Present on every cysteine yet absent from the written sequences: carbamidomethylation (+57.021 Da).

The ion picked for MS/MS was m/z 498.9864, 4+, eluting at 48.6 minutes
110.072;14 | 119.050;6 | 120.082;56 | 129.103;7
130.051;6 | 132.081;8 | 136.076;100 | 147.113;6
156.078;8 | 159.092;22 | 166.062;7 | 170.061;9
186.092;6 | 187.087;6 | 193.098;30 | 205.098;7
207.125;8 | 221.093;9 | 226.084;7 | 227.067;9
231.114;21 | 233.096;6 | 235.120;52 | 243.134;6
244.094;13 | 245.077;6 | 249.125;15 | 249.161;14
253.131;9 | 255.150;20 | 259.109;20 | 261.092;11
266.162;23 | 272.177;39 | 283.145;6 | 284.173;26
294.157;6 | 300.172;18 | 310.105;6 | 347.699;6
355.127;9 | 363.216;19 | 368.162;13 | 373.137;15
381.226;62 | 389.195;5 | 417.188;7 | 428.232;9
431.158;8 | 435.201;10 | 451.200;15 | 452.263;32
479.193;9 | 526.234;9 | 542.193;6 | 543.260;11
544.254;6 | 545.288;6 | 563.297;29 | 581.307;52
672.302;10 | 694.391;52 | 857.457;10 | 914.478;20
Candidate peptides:
1. WIQDEMEFGYIEAPHK (prob. 0.99)
Modified residues: none
Formula: C92H129N21O27S
Precursor mass error: +3.9 ppm
Intensity explained: 78%
From protein: Protein-arginine deiminase type-1 (PADI1, Q9ULC6)
Measured neutral mass: 1991.916 Da
Ions assigned: imm H = 110.072; imm F = 120.082; y1-H2O = 129.103; imm Y = 136.076; y1 = 147.113; imm W = 159.092; int. GY-CO = 193.098; int. FG = 205.098; int. PH-CO = 207.125; int. GY = 221.093; int. DE-H2O = 227.067; int. EM-CO = 233.096; int. PH = 235.120; int. IE = 243.134; int. QD = 244.094; int. DE = 245.077; int. EM = 261.092; y2-H2O = 266.162; a2 = 272.177; y2 = 284.173; b2 = 300.172; y6++ = 347.699; int. QDE-H2O = 355.127; y3-H2O = 363.216; int. FGY = 368.162; int. QDE = 373.137; y3 = 381.226; b3 = 428.232; int. EAPH = 435.201; y4 = 452.263; b4-NH3 = 526.234; b4 = 543.260; y5-H2O = 563.297; y5 = 581.307; b5 = 672.302; y6 = 694.391; y7 = 857.457; y8 = 914.478

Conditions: The sample under study is from Homo sapiens. Proteins were digested with trypsin. For these spectra the fragmentation method was HCD.